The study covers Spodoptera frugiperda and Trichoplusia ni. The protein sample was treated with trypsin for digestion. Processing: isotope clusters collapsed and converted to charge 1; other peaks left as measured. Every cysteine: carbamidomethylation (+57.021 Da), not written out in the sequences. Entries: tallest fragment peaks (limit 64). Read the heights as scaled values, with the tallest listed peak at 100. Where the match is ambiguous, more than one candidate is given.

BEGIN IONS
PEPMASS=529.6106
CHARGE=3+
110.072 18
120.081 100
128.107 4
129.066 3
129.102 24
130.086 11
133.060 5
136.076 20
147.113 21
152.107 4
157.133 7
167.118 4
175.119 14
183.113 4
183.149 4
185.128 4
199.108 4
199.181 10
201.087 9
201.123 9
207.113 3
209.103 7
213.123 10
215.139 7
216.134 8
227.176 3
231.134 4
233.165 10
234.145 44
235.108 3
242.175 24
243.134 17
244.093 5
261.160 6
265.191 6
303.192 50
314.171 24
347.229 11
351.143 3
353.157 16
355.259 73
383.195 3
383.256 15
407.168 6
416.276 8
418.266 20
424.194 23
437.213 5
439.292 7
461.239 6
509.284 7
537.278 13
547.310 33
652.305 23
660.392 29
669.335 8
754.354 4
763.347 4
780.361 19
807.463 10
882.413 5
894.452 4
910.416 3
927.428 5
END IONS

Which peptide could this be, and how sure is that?
1. TNHALDQFLEAISK 0.99

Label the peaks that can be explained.
110.07,H immonium
120.08,F immonium
129.10,y1-H2O
130.09,y1-NH3
147.11,y1
157.13,internal AL-CO
185.13,internal AL
201.09,internal EA
201.12,y4-NH3++
209.10,internal HA
215.14,internal LE-CO
216.13,y2-H2O
233.17,internal FL-CO
234.15,y2
243.13,internal LE
244.09,internal DQ
261.16,internal FL
314.17,internal LEA
347.23,y3
353.16,b3
407.17,b4-NH3
418.27,y4
424.19,b4
437.21,internal HALD
461.24,internal FLEA
509.28,a5
537.28,b5
547.31,y5
652.31,b6
660.39,y6
780.36,b7
807.46,y7
927.43,b8

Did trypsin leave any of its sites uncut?
No.

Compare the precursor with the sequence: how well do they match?
The m/z calculates to 529.6106, so the error is 0.0 ppm.

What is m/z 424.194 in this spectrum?
Ion: b4. m/z: 424.194. Corresponds to the first 4 residues (TNHA), charge 1+.

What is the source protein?
NFX1-type zinc finger-containing protein 1 isoform X1 (LOC118268862, A0A9R0EJV6, Spodoptera frugiperda), residues 635 to 648; it is shared, with other genes numbering 2.